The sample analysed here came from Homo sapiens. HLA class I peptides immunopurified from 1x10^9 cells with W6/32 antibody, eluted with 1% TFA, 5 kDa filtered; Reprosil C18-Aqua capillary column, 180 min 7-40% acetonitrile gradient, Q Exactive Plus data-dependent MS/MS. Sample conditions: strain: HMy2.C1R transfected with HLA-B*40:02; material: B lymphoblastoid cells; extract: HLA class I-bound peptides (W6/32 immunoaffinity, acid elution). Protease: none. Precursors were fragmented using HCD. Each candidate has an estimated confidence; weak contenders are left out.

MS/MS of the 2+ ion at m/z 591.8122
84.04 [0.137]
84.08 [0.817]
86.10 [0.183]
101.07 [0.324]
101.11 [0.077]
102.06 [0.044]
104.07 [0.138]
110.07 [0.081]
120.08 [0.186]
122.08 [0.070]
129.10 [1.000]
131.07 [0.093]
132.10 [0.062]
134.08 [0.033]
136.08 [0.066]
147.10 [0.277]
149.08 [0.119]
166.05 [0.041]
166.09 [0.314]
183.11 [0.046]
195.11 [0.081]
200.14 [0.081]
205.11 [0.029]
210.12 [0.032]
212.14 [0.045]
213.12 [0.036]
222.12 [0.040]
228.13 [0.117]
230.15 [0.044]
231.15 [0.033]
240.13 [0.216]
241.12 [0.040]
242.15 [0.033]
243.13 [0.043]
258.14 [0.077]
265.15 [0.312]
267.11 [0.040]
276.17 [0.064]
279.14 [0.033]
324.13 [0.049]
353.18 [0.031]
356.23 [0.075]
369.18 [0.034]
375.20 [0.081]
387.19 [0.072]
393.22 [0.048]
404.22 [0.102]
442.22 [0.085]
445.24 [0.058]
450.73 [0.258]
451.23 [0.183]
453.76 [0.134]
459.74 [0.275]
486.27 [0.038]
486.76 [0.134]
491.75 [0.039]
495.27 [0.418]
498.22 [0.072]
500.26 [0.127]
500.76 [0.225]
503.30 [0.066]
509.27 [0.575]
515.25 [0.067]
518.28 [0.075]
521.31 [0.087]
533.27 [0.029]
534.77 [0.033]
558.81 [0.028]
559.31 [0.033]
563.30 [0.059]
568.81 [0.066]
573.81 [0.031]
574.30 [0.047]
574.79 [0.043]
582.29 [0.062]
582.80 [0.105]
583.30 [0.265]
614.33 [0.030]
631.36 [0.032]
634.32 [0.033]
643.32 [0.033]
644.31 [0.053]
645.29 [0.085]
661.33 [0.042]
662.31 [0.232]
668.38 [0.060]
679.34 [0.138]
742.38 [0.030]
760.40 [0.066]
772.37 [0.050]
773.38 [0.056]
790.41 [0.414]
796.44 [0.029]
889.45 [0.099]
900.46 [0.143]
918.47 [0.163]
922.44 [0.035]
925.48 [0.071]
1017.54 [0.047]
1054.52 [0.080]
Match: KEEQFKQVF (99%)
Monoisotopic mass: 1181.6081 Da
Matched intensity: 58%
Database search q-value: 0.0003
Protein: COP9 signalosome complex subunit 6 (COPS6, Q7L5N1)
Protein's organism: Homo sapiens
Precursor neutral mass: 1181.610 Da
Residues the ladder does not order: none
Fragment matches:
| m/z | ion |
|---|---|
| 84.04 | imm(E-H2O) |
| 84.08 | imm(K-NH3) |
| 101.07 | imm(Q) |
| 101.11 | a1 |
| 102.06 | imm(E) |
| 120.08 | imm(F) |
| 166.09 | y1 |
| 200.14 | internal QV-CO |
| 228.13 | internal QV |
| 230.15 | a2 |
| 240.13 | b2-H2O |
| 241.12 | b2-NH3 |
| 258.14 | b2 |
| 265.15 | y2 |
| 276.17 | internal FK |
| 356.23 | internal KQV |
| 369.18 | b3-H2O |
| 375.20 | y3-H2O |
| 393.22 | y3 |
| 450.73 | b7-H2O++ |
| 451.23 | b7-NH3++ |
| 459.74 | b7++ |
| 498.22 | b4-NH3 |
| 500.26 | b8-H2O++ |
| 500.76 | b8-NH3++ |
| 503.30 | y4-H2O |
| 509.27 | b8++ |
| 515.25 | b4 |
| 521.31 | y4 |
| 533.27 | internal EQFK |
| 582.80 | prec-H2O++ |
| 583.30 | prec-NH3++ |
| 634.32 | a5 |
| 644.31 | b5-H2O |
| 645.29 | b5-NH3 |
| 662.31 | b5 |
| 668.38 | y5 |
| 790.41 | b6 |
| 796.44 | y6 |
| 900.46 | b7-H2O |
| 918.47 | b7 |
| 925.48 | y7 |
| 1017.54 | b8 |
| 1054.52 | y8 |